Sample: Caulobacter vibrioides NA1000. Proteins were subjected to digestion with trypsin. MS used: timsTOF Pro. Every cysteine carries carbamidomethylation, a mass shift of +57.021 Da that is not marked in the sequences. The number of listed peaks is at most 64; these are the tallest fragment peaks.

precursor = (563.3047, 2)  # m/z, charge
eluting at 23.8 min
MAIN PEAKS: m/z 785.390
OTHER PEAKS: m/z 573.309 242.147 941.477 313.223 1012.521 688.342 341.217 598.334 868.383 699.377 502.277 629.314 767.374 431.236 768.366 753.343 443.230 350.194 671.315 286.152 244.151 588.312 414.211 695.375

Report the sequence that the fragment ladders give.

From precursor m/z 563.3047 and charge 2+, the neutral mass comes to 1124.595 Da.

y ladder, read from the C-terminal end, beginning with water plus a proton (19.018):
y? 431.236: +412.218 = unidentified residues
y? 502.277: +71.041 = A
y? 573.309: +71.032 = A
y? 688.342: +115.033 = D
y? 785.390: +97.048 = P
y? 941.477: +156.087 = a mass that would fit R, or G + V
y? 1012.521: +71.044 = A
Last y -> MH+ (whole peptide): 113.08 = L/I

Here is the b series, read from the N-terminus and starting from a proton (1.007):
b? 242.147: +241.140 = a mass that would fit L/I + Q
b? 341.217: +99.070 = V
b? 695.375: +354.158 = unidentified residues
Between the last b ion and the whole peptide (MH+ - H2O): 412.22 = unidentified residues

Given the precursor mass, the b ion at 242.147 and the y ion at 941.477 break bonds that are 57.01 apart: G

From these steps alone: LAGVPDAA[gap 412.218]. Mass does not tell L from I, so L stands for either.

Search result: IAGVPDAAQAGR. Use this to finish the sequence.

412.218 Da is QAGR, whose residues add up to 412.218.
Whole peptide: calculated 1124.594 Da, measured 1124.595.

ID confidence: 99%
Identified fragments:
b3 242.147
y3-NH3 286.152
a4 313.223
b4 341.217
y4-NH3 414.211
y4 431.236
y5 502.277
y6 573.309
y7-NH3 671.315
y7 688.342
b8 695.375
y8-H2O 767.374
y8-NH3 768.366
y8 785.390
y10 941.477
y11 1012.521